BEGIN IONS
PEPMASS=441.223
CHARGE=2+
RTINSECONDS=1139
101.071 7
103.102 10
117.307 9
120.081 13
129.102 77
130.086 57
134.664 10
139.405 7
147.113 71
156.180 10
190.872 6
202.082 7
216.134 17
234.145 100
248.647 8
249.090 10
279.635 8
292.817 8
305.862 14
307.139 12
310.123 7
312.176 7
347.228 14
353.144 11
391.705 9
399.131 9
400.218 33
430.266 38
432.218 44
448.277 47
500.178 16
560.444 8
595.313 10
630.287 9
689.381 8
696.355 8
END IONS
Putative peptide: QGTM(ox)TLSK
Certainty: firm
Modified residues: oxidation on M4
Calculated mass: 880.4324 Da
Explained intensity: 70%
Bonds covered: 6 of 7
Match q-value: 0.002
Source protein: Cystatin-C (CST3, P01034)
Location: 133-140
Taxon: Homo sapiens
Neutral mass: 880.431 Da
Specificity: one end was not made by the enzyme
Residues the ladder does not order: Q1-G2
Peak labels: a1 101.071; y1-H2O 129.102; y1-NH3 130.086; y1 147.113; y2-H2O 216.134; y2 234.145; internal-TM(ox) 249.090; y3 347.228; y4-H2O 430.266; prec-H2O++ 432.218; y4 448.277; y5 595.313; b6-H2O 630.287; y7-CH4SO 689.381; y6 696.355

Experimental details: Organism: Homo sapiens. Conditions of this sample: material: cerebrospinal fluid. The digest was prepared with trypsin. Note that the instrument was Q Exactive HF.